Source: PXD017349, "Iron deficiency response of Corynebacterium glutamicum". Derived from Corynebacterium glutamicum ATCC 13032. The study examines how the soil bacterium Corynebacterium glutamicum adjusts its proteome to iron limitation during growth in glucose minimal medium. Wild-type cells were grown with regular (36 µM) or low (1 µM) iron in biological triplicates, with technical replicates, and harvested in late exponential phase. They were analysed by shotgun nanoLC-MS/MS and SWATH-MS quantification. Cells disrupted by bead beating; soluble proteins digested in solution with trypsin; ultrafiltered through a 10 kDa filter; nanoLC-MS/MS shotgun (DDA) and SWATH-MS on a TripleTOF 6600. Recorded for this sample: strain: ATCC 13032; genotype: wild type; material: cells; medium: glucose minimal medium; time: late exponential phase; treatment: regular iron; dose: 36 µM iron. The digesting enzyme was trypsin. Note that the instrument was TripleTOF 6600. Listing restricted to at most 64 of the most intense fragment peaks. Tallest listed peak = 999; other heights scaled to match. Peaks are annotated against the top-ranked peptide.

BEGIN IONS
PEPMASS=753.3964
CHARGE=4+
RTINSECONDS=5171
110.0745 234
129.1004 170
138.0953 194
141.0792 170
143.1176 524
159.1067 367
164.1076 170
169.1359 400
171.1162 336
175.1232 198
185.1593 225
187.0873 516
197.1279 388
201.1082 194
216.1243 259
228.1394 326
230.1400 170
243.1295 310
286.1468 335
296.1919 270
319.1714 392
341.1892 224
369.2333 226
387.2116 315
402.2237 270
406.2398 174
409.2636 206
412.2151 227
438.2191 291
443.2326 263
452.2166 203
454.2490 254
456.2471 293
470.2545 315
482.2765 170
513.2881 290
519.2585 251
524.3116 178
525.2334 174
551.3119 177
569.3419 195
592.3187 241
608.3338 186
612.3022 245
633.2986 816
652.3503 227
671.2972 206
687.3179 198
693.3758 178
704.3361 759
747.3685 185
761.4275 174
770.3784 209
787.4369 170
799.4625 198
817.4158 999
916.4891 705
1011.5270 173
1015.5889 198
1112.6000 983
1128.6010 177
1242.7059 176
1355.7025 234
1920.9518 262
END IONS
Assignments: 175.1232 [y1 +R]; 319.1714 [y3 +GS]; 519.2585 [y5 +AE]; 633.2986 [y6 +N]; 704.3361 [y7 +A]; 817.4158 [y8 +I]; 916.4891 [y9 +V]; 1112.6000 [y11 +PV]; 1355.7025 [y14 +GGE]; 171.1162 [b2 +AV]; 228.1394 [b3 +G]; 456.2471 [b5 +ID]; 569.3419 [b6 +L]; 1128.6010 [b12]; 687.3179 [y7-17]; 551.3119 [b6-18]; 608.3338 [b7-18]; 1011.5270 [b11-18]; 143.1176 [a2]
Interpretation: AVGIDLGTTNSVVSVLEGGEPVVIANAEGSR (0.90)
Modified residues: none
Elemental formula: C128H216N36O47
Monoisotopic mass: 3009.5619 Da
Error: -1.8 ppm
Intensity explained: 42%
Bonds covered: 14 of 30
Source protein: Chaperone protein DnaK (dnaK, Q8NLY6)
Position in protein: 4-34
Stretches of unproven order: A1-V2, I4-D5, G7-V12, V13-E17, G18-E20, P21-V22, A27-E28, G29-S30